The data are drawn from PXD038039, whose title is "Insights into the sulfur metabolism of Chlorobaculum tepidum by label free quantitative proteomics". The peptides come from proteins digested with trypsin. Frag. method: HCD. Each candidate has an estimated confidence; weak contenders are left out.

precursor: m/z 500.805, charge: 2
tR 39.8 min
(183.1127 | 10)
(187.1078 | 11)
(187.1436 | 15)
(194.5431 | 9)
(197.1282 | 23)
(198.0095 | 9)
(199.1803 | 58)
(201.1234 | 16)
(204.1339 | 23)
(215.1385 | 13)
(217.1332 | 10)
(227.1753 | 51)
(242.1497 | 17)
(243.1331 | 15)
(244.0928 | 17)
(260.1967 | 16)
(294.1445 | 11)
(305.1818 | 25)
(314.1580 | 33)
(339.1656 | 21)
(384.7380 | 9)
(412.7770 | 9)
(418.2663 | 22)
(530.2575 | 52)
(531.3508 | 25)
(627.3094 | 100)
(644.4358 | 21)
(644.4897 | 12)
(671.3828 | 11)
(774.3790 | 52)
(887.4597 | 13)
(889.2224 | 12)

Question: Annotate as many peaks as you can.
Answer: y2+ 204.1339, y3+ 305.1818, y4+ 418.2663, y5+ 531.3508, y6+ 644.4358, b2+ 244.0928, y2-NH3+ 187.1078, y4-NH3++ 201.1234, b3-H2O+ 339.1656

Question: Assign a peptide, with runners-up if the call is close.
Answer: ENILIITGK, 99%

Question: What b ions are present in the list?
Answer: b2.

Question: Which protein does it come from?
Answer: Mannose-1-phosphate guanylyltransferase, putative (CT2159, Q8KAK1), residues 58 to 66.